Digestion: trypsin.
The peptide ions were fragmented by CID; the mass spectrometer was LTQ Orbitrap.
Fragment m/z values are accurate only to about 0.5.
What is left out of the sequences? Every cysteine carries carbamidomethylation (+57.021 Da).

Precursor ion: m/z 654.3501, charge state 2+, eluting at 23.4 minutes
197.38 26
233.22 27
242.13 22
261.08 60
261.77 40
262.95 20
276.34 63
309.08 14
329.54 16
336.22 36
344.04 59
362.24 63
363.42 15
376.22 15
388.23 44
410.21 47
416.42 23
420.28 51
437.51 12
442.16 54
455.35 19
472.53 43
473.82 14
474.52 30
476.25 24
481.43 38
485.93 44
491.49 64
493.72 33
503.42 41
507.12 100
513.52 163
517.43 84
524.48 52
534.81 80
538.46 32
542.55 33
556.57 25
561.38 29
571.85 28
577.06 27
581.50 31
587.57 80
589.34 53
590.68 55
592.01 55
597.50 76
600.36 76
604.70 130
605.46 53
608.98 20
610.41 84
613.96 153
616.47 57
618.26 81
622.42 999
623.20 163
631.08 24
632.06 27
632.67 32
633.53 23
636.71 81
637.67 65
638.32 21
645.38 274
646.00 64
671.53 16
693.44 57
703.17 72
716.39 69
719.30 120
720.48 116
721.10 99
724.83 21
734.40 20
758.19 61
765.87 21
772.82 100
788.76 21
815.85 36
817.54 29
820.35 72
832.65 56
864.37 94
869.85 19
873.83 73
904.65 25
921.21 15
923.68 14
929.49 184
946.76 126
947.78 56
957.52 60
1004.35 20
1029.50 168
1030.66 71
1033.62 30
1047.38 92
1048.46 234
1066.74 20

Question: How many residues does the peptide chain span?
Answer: 11 residues.

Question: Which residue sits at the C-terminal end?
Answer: Lysine, i.e. K.

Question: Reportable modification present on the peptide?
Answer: Yes: oxidation on M1.

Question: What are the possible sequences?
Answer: M[+15.9949]LTNISEDLKK, almost certain, 99%

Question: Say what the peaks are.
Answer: 261.08 b2, 344.04 b3-H2O, 362.24 b3, 363.42 b3 iso1, 388.23 y3, 476.25 b4, 503.42 y4, 589.34 b5, 645.38 precursor-H2O++, 719.30 y6, 929.49 y8-NH3, 1029.50 y9-H2O, 1030.66 y9-H2O iso1, 1047.38 y9

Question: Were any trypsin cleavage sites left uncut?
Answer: 1; cleavage was missed after K10.